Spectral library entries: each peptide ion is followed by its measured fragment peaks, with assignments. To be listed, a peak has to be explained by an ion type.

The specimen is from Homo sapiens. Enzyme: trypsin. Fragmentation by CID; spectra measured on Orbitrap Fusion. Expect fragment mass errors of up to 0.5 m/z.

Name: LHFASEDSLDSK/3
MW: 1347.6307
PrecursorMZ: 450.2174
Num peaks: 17
234.1 57 y2+
235.1 85 b4++
251.2 49 b2+
349.1 91 y3+
398.3 39 b3+
462.3 82 y4+
469.3 55 b4+
470.1 21 b4+ iso1
549.2 69 y5+
550.3 31 y5+ iso1
556.3 21 b5+
664.2 100 y6+
665.3 44 y6+ iso1
685.4 33 b6+
793.4 23 y7+
800.4 36 b7+
887.4 16 b8+
Probability correct: 0.99